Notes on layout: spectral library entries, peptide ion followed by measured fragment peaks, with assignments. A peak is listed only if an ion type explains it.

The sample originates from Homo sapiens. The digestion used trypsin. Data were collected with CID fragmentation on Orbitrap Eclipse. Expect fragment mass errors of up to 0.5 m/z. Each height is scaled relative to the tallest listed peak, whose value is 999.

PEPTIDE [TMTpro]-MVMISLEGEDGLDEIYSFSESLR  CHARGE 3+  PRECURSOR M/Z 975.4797
504.3 147 y4
535.4 146 b2
591.3 537 y5
666.4 158 b3
734.0 427 b11(2+)
738.4 378 y6
739.5 155 y6 M+1
779.4 600 b4
780.5 160 b4 M+1
790.6 745 b12(2+)
825.4 999 y7
826.4 496 y7 M+1
866.5 216 b5
867.5 141 b5 M+1
903.5 155 b14-H2O(2+)
909.1 220 y16(2+)
912.6 711 b14(2+)
988.5 682 y8
989.5 271 y8 M+1
1050.7 942 b16(2+)
1094.0 265 b17(2+)
1101.6 188 y9
1108.6 536 b7
1109.7 159 b7 M+1
1158.7 760 b18-H2O(2+)
1230.7 175 y10
1294.7 261 b9
1345.6 255 y11
1346.7 159 y11 M+1
1366.9 248 b22-H2O(2+)
Match probability: 99%

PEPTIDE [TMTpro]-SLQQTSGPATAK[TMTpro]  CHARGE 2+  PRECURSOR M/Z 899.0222
392.2 218 b1
451.3 584 y1
505.4 280 b2
522.4 550 y2
605.4 121 a3 or y3-H2O
623.5 502 y3
633.4 525 b3
761.5 580 b4
762.5 99 b4 M+1
791.5 840 y5
792.5 119 y5 M+1
848.6 999 y6
849.7 273 y6 M+1
862.5 699 b5
863.5 167 b5 M+1
890.2 485 p-H2O(2+)
931.5 183 b6-H2O
935.6 919 y7
949.6 622 b6
988.6 173 b7-H2O
1006.6 617 b7
1007.6 115 b7 M+1
1036.6 571 y8
1037.7 98 y8 M+1
1146.7 113 y9-H2O or a9
1147.6 241 y9-NH3
1164.7 419 y9
1174.7 455 b9
1257.7 107 b10-H2O
1274.8 103 y10-H2O
1275.7 624 b10
1276.7 145 b10 M+1
1292.7 266 y10
1293.8 92 y10 M+1
1328.7 204 b11-H2O
1346.7 541 b11
1347.8 180 b11 M+1
1405.9 274 y11
Match probability: 99%

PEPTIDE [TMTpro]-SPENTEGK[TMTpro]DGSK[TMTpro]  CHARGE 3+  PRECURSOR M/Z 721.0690
392.2 179 b1
451.3 111 y1
595.4 869 y3
596.4 138 y3 M+1
600.4 342 y6(2+) or b3-H2O
618.3 105 b3
665.0 83 y7(2+)
693.4 121 y4-NH3
706.5 79 y8-H2O(2+)
710.5 87 y4
772.4 97 y9(2+)
783.8 999 b9(2+)
885.6 914 y11(2+)
962.5 211 b6
963.5 57 b6 M+1
1411.8 79 y8-H2O
Match probability: 99%